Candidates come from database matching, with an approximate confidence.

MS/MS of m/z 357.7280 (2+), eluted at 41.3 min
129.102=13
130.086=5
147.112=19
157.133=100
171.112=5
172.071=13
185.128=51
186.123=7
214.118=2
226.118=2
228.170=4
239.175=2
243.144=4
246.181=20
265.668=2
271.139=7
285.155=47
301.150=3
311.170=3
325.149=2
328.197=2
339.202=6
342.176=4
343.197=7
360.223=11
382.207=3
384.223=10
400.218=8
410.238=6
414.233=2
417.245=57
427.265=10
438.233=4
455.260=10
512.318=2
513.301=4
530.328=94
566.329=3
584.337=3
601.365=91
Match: LALGNVK
Probability: 0.99
Calculated mass: 713.4436 Da; Mass error: -3.0 ppm; Matched intensity: 89%; From protein: DUF7792 domain-containing protein (AXG93_812s1000, A0A176VZH1); Taxon: Marchantia polymorpha; Neutral mass: 713.441 Da
What each peak is:
157.133  a2
530.328  y5
601.365  y6
417.245  y4
185.128  b2
285.155  LGN internal
246.181  y2
147.112  y1
129.102  y1-H2O
172.071  GN internal
360.223  y3
384.223  LGNV internal
400.218  y4-NH3
186.123  NV-CO internal
271.139  GNV internal
343.197  y3-NH3
130.086  y1-NH3
171.112  LG internal
513.301  y5-NH3
228.170  y2-H2O
584.337  y6-NH3
214.118  NV internal
265.668  y5++

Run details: The sample is from Marchantia polymorpha. For digestion, trypsin was used. These are HCD spectra acquired on Orbitrap Exploris 480.